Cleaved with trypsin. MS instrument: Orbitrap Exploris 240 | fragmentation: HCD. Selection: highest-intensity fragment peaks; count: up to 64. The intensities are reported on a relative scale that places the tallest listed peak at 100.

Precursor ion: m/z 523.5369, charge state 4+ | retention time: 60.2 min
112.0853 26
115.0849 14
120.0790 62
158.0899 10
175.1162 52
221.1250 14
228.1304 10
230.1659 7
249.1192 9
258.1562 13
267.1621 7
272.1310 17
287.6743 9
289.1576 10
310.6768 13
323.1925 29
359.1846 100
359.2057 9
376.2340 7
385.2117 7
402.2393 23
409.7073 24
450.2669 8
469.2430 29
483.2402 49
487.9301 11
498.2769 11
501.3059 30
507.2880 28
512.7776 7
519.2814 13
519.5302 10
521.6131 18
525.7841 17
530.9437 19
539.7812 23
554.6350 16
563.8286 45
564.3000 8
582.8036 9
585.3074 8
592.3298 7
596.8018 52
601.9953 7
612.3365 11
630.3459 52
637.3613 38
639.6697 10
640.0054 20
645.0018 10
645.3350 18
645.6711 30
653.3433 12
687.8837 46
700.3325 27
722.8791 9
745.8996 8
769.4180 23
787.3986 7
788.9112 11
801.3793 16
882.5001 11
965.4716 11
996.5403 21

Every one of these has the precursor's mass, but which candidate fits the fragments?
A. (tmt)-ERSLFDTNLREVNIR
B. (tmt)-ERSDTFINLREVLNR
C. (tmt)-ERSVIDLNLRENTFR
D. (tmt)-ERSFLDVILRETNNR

Best fit: B

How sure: secure, 99%
Matched peaks:
- 175.1162: y1
- 289.1576: y2
- 402.2393: y3
- 501.3059: y4
- 630.3459: y5
- 450.2669: y7++
- 507.2880: y8++
- 563.8286: y9++
- 637.3613: y10++
- 687.8837: y11++
- 788.9112: y13++
- 359.2057: b1
- 258.1562: b2++
- 359.1846: b4++
- 409.7073: b5++
- 965.4716: b6
- 483.2402: b6++
- 539.7812: b7++
- 596.8018: b8++
- 653.3433: b9++
- 487.9301: b10+++
- 530.9437: b11+++
- 639.6697: b14+++
- 158.0899: y1-NH3
- 272.1310: y2-NH3
- 385.2117: y3-NH3
- 612.3365: y5-H2O
- 769.4180: y6-NH3
- 882.5001: y7-NH3
- 996.5403: y8-NH3
- 498.2769: b2-NH3
- 585.3074: b3-NH3
- 700.3325: b4-NH3
- 801.3793: b5-NH3
- 722.8791: b10-NH3++
- 787.3986: b11-NH3++
- 519.2814: p-NH3++++
- 221.1250: internal TF-CO
- 228.1304: internal IN
- 249.1192: internal TF
- 112.0853: immonium R-NH3
- 120.0790: immonium F
- 230.1659: tag ion
- 519.5302: p-NH3++++ iso1
- 640.0054: b14+++ iso1